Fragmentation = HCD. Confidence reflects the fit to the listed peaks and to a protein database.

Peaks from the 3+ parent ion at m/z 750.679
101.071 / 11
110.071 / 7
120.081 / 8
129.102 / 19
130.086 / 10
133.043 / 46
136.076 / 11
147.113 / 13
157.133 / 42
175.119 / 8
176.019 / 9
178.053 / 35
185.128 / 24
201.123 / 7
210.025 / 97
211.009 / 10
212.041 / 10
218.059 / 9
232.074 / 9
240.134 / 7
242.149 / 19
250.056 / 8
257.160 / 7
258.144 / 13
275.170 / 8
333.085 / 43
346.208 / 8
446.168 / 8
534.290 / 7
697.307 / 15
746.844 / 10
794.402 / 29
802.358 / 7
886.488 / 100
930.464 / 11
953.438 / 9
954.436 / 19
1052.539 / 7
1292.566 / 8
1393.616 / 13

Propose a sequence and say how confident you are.
LAC(+57.02)GDLQVTGSGHC(+57.02)PYSTAQK (high)

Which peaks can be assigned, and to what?
- y1, 147.113
- y2, 275.170
- y3, 346.208
- y5, 534.290
- y7, 794.402
- y8, 954.436
- y12, 1292.566
- y13, 1393.616
- y13 2+, 697.307
- y14 2+, 746.844
- y18 2+, 953.438
- b2, 185.128
- y1-H2O, 129.102
- y1-NH3, 130.086
- y2-H2O, 257.160
- y2-NH3, 258.144
- y15-NH3 2+, 802.358
- a2, 157.133
- int. C(+57.02)GD, 333.085
- int. C(+57.02)GDL, 446.168
- Imm-Q, 101.071
- Imm-H, 110.071
- Imm-C(cam), 133.043
- Imm-Y, 136.076